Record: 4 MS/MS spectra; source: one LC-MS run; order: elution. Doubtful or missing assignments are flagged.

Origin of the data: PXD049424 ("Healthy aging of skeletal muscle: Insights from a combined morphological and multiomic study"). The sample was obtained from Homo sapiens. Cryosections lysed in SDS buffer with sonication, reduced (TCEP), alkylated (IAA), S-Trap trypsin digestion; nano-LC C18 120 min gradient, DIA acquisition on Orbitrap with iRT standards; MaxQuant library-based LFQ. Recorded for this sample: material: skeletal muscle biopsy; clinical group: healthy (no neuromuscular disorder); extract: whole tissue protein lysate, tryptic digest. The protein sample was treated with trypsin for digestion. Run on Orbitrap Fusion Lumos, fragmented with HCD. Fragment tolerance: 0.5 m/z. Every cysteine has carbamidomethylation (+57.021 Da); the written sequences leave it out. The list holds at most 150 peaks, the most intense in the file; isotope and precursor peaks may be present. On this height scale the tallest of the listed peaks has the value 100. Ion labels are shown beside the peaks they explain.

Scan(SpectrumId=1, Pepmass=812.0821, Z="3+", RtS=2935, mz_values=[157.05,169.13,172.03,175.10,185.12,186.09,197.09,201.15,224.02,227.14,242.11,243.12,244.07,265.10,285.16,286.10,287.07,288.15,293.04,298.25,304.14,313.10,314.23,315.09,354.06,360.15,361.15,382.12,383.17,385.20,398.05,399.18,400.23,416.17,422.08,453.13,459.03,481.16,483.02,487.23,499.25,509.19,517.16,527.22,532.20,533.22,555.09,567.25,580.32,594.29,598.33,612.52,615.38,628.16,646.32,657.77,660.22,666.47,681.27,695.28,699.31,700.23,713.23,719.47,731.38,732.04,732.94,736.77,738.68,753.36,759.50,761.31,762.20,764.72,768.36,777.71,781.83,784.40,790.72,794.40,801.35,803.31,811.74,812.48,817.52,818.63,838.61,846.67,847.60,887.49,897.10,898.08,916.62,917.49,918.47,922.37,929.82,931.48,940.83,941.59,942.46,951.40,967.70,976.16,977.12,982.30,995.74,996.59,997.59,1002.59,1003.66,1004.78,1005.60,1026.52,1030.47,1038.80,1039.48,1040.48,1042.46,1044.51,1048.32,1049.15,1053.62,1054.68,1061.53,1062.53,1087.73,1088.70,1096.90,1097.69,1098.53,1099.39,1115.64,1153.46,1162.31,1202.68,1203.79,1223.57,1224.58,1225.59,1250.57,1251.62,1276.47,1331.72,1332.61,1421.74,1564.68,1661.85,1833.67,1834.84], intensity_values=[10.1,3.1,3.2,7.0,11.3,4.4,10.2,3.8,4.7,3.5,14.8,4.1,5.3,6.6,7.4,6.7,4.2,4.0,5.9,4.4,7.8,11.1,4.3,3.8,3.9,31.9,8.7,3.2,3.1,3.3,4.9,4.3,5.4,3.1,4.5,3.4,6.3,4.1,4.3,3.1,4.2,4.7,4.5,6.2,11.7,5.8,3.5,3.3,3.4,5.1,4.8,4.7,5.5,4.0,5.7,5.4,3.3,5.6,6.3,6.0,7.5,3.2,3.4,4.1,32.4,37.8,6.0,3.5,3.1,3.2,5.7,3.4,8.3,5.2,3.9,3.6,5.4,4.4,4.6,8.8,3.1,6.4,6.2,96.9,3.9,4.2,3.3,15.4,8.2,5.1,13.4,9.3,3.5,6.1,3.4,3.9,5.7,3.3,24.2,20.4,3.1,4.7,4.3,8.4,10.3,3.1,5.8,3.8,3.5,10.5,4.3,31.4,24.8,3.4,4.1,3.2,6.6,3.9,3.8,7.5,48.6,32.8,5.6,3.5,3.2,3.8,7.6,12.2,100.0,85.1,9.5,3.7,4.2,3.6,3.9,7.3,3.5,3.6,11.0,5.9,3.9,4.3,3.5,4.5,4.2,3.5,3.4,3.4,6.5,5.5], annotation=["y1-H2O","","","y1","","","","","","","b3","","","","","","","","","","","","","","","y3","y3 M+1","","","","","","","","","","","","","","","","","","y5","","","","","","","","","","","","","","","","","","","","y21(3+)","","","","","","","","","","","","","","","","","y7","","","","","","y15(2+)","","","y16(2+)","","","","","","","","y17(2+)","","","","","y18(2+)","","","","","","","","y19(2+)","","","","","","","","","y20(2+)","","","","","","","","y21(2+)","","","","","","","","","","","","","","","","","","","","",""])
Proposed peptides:
* AAVPSGASTGIYEALELRDGDKGR selected as M+1 (75%)
Observed mass: 2433.224 Da (M+1 peak)

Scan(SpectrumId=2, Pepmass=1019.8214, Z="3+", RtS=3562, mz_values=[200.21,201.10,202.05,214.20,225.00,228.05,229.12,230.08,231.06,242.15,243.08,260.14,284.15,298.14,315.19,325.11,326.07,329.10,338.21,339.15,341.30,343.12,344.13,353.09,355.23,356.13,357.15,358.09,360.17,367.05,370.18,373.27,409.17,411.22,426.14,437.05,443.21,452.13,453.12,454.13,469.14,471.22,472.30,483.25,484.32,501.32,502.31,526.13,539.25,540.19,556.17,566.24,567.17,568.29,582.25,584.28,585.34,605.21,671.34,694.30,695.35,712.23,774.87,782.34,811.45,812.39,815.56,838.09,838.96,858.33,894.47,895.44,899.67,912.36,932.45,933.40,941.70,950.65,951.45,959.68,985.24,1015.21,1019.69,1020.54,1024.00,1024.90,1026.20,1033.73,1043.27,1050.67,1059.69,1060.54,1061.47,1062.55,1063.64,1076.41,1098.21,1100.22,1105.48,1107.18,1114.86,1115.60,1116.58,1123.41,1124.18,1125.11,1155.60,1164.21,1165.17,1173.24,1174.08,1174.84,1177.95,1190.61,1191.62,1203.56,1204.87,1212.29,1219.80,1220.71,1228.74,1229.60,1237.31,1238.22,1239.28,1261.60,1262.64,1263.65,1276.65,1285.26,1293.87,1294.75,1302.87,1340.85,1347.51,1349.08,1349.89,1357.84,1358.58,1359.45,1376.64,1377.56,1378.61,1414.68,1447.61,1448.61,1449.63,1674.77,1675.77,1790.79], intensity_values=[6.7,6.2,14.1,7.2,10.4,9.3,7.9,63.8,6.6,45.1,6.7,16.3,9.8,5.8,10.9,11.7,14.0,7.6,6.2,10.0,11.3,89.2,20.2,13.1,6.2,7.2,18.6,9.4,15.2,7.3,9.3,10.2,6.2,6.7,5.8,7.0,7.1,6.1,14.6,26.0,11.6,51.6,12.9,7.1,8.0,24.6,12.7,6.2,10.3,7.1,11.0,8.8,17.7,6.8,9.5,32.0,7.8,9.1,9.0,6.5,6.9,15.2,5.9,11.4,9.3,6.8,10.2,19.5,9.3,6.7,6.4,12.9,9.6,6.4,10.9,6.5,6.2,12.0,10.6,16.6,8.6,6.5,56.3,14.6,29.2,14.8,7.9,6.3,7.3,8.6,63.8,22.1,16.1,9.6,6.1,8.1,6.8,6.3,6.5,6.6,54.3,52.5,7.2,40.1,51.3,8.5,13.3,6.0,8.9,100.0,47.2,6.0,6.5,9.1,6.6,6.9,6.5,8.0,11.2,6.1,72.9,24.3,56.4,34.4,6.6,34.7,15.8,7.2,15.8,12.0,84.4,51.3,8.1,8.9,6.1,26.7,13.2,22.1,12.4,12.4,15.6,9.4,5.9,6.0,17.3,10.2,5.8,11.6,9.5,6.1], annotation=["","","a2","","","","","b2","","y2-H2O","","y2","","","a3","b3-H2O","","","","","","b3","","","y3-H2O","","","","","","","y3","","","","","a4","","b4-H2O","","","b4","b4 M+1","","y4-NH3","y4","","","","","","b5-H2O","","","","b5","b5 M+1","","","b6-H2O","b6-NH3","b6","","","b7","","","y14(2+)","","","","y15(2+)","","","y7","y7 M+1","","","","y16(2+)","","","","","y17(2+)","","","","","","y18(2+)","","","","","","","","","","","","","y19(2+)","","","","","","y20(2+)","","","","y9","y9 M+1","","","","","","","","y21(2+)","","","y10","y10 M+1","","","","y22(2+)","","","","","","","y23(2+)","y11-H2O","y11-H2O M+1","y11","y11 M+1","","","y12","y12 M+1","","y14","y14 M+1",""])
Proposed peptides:
* NDLQLQVQAEQDNLADAEERCDQLIK selected as M+1 (65%)
* NDLQLQVQ[+0.9840]AEQDNLADAEERCDQLIK (15%)
A deamidated peptide is hard to tell from a heavier isotope of the unmodified one.
Observed mass: 3056.442 Da (M+1 peak)

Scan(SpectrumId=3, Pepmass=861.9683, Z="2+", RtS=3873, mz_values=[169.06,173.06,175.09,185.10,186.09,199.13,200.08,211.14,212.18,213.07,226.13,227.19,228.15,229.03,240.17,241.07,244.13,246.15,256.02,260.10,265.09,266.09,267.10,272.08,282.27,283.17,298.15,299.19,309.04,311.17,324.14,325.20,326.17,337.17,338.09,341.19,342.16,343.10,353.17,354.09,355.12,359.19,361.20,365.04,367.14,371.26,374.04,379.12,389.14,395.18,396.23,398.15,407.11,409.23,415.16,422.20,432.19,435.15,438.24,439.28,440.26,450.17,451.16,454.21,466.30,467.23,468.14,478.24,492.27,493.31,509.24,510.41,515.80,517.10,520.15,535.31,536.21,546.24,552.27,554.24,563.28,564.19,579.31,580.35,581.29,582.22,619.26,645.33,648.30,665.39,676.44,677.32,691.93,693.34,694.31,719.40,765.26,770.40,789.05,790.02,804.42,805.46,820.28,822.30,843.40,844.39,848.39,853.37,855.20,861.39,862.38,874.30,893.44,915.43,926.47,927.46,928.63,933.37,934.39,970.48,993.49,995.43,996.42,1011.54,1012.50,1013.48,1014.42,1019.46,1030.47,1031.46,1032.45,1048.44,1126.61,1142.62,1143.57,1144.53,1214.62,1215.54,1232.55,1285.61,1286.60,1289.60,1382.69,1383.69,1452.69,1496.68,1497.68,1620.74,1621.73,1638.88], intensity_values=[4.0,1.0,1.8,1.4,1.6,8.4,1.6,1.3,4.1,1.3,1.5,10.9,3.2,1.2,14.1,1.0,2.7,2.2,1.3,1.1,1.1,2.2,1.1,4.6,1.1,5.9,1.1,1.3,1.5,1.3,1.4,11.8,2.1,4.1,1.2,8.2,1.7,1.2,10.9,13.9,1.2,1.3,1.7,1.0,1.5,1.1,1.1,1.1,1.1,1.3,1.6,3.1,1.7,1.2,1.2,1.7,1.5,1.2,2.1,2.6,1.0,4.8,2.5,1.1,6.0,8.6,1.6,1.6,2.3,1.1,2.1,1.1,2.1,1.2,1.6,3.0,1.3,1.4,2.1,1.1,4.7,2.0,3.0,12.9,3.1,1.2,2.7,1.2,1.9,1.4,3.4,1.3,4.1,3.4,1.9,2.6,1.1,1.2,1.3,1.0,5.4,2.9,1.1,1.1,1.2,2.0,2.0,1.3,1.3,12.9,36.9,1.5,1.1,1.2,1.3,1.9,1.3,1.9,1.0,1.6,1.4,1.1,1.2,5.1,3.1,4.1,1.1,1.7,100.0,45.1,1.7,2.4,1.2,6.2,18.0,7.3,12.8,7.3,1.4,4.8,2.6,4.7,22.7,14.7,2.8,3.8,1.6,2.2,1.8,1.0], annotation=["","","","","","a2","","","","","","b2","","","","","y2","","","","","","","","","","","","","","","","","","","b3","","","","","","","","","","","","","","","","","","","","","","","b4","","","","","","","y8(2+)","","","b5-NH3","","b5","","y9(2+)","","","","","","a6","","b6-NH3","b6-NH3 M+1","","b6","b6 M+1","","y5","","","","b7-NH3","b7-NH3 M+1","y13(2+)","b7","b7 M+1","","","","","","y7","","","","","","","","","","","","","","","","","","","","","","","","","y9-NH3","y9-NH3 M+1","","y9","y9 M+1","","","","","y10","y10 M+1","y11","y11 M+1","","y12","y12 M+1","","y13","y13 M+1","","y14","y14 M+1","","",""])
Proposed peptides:
* ILNPAAIPEGQFIDS[-18.0106]R (70%)
* ILNPAAIPEGQFID[-18.0106]SR (20%)
The site of the modification is ambiguous.
Observed mass: 1721.922 Da

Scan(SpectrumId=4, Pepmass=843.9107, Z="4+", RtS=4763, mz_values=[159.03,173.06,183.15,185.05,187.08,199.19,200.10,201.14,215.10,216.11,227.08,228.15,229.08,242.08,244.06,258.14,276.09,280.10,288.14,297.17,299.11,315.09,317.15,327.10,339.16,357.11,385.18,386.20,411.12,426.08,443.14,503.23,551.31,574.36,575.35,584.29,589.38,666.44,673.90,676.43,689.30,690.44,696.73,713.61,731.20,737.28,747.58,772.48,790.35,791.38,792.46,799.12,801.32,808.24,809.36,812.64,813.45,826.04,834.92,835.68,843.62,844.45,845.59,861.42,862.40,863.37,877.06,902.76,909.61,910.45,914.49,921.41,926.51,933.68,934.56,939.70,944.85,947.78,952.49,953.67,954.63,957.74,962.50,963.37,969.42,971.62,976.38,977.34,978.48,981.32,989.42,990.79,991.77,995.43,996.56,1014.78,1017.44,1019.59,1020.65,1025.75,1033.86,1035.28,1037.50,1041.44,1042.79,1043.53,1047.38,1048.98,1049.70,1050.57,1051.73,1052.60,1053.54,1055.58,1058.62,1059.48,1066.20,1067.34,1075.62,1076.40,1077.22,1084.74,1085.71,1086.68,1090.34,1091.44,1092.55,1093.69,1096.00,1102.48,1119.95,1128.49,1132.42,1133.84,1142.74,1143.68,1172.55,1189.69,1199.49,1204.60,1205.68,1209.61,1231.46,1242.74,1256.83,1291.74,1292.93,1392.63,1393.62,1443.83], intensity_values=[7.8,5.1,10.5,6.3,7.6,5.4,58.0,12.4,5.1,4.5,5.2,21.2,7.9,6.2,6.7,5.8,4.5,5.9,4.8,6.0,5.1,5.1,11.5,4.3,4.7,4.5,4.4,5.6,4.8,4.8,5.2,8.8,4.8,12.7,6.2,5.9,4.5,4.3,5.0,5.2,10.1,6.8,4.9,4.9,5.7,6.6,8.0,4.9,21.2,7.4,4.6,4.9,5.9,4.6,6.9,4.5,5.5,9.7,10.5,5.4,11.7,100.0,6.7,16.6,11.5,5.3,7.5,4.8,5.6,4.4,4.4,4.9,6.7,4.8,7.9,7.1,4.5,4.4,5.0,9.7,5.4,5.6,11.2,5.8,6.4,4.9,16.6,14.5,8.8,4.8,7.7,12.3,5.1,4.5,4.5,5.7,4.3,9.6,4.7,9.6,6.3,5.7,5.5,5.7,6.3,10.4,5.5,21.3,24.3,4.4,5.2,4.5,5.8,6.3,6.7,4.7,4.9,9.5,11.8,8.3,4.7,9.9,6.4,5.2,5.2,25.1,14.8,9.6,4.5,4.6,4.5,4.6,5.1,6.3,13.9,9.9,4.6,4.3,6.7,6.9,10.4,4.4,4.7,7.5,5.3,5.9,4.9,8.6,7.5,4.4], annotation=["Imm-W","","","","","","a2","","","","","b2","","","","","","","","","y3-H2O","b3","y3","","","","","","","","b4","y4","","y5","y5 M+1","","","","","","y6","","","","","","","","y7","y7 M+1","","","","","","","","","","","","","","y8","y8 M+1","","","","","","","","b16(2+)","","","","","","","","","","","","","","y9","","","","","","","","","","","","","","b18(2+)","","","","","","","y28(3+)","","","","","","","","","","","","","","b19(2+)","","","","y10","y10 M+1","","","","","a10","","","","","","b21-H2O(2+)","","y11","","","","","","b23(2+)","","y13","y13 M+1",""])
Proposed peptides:
* NLSQILSDREEIAHNMQSTLDDATDAWGIK selected as M+1 (85%)
Modified residues: none; Share of listed intensity explained: 28%; Bonds covered: 15 of 29; Observed mass: 3371.614 Da (M+1 peak); Residues whose order the peaks leave open: N1-L2, I5-M16, G28-K30